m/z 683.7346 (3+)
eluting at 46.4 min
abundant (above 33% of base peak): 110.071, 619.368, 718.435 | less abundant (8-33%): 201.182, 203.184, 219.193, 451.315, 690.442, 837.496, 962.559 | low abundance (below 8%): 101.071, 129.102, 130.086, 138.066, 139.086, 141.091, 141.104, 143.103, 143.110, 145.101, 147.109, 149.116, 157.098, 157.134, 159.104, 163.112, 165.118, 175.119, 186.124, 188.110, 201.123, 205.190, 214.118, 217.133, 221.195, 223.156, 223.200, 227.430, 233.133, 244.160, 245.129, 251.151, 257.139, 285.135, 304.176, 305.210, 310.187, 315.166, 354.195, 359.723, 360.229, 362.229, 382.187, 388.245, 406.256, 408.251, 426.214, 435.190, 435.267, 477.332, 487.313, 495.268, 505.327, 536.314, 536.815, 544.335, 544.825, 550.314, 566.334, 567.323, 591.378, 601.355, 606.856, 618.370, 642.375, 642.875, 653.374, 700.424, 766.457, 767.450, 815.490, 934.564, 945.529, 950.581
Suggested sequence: [iTRAQ8plex]-TVNVPFHLALSDK[iTRAQ8plex] (0.99)
Calculated monoisotopic mass: 2048.1880 Da; Share of listed intensity explained: 70%; Residues whose order the peaks leave open: none
Fragment matches: 451.315 y1 | 566.334 y2 | 653.374 y3 | 766.457 y4 | 837.496 y5 | 950.581 y6 | 406.256 b1 | 505.327 b2 | 619.368 b3 | 718.435 b4 | 815.490 b5 | 962.559 b6 | 550.314 b7^2 | 606.856 b8^2 | 642.375 b9^2 | 487.313 b2-H2O | 601.355 b3-H2O | 700.424 b4-H2O | 945.529 b6-NH3 | 477.332 a2 | 591.378 a3 | 690.442 a4 | 934.564 a6 | 186.124 VN-CO internal | 201.123 LS internal | 214.118 VN internal | 217.133 PF-CO internal | 223.156 HL-CO internal | 245.129 PF internal | 251.151 HL internal | 257.139 FH-CO internal | 285.135 FH internal | 382.187 PFH internal | 435.267 HLAL internal | 495.268 PFHL internal | 110.071 immonium H | 305.210 tag ion | 642.875 b9^2 13C

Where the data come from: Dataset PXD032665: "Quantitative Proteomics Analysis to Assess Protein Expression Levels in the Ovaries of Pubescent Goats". Taxon: Capra hircus. Conditions of this sample: strain: Anhui white goat; material: ovary; itraq mix: prepubertal and pubertal ovaries. The enzyme used for digestion was trypsin. The data come from Q Exactive HF.